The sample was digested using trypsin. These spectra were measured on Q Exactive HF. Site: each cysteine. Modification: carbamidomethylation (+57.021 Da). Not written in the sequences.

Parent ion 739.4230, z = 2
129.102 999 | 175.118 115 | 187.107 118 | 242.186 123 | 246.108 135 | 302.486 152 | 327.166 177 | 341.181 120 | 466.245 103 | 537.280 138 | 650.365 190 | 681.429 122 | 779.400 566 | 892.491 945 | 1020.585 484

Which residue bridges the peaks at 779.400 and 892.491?
Gap of 113.091 observed, consistent with residue mass 113.084 for leucine or isoleucine (L/I).

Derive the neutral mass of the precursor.
Computed: 1476.831 Da. Method: (m/z − 1.00728) × 2.

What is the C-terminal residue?
R, that is, arginine.

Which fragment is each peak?
y1 175.12
b2 187.11
internal LK 242.19
internal SGT 246.11
b4-H2O 327.17
y3 466.25
y4 537.28
y5 650.37
b7-H2O 681.43
y6 779.40
y7 892.49
y8 1020.59

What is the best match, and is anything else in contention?
VSGTLKLELAQYR, 0.99

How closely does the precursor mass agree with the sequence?
Expected m/z 739.4223; deviation +1.0 ppm.